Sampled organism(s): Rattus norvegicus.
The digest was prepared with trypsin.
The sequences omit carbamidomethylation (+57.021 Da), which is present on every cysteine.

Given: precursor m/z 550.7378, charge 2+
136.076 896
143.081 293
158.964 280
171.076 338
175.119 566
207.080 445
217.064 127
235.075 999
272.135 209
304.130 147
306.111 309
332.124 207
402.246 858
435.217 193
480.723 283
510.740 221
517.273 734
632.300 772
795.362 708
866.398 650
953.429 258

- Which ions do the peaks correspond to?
  imm. Y: 136.076
b2-64: 171.076
y1: 175.119
a2: 207.080
b2-18: 217.064
b2: 235.075
y2-17: 272.135
b3: 306.111
y3: 402.246
y4: 517.273
y5: 632.300
y6: 795.362
y7: 866.398
y8: 953.429

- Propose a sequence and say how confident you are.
  M[Oxidation]SAYDDLNR
ID confidence: 99%

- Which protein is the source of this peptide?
  RCG50100 (Aadacl2fm3l1, A6JVL1), residues 70 to 78.

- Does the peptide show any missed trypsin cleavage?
  It has none.

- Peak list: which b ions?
  b2 and b3.

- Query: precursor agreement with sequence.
  Error +0.6 ppm vs. calculated m/z 550.7375.